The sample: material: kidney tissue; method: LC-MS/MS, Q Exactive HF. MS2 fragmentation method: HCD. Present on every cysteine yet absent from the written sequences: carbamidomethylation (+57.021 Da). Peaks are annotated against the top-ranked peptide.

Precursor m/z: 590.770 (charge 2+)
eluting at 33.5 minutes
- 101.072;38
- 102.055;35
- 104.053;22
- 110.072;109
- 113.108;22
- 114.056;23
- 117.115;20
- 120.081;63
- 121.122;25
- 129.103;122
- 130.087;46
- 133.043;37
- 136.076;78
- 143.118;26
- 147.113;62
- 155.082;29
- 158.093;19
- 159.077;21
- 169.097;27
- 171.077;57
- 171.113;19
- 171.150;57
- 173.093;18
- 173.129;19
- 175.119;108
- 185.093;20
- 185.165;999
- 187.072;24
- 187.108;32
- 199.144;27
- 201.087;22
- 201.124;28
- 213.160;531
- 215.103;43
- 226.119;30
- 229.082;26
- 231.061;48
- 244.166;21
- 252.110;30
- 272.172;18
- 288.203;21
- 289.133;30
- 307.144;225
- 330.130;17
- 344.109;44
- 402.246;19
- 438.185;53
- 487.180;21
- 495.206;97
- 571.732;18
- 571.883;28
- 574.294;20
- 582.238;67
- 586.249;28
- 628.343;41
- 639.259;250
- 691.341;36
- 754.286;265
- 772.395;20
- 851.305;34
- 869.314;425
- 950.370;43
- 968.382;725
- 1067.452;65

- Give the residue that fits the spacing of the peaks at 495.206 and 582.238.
  The gap amounts to 87.032; the matching residue is serine (S) at residue mass 87.032.

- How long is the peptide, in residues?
  It contains 11 residues.

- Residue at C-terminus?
  Lysine, written K.

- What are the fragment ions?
  147.113 is y1+ +K, 307.144 is y2+ +C, 438.185 is y3+ +M, 495.206 is y4+ +G, 582.238 is y5+ +S, 639.259 is y6+ +G, 754.286 is y7+ +N[Deamidated], 869.314 is y8+ +D, 968.382 is y9+ +V, 1067.452 is y10+ +V, 213.160 is b2+ +LV, 129.103 is y1-H2O+, 130.087 is y1-NH3+, 289.133 is y2-H2O+, 851.305 is y8-H2O+, 950.370 is y9-H2O+, 185.165 is a2+, 171.150 is internal VV-CO, 187.108 is internal VD-CO, 199.144 is internal VV, 215.103 is internal VD, 231.061 is internal DN[Deamidated], 330.130 is internal VDN[Deamidated], 104.053 is imm. M, 133.043 is imm. C(cam)

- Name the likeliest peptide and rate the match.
  LVVDN[Deamidated]GSGMCK (prob. 0.99)

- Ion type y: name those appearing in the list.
  y1, y2, y3, y4, y5, y6, y7, y8, y9 and y10.

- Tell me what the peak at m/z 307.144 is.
  Assignment for m/z 307.144: y2+, i.e. the last 2 residues (CK), charge 1+.

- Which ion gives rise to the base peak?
  The ion observed at m/z 185.165 is a2+. It represents the first 2 residues (LV), charge 1+, minus CO.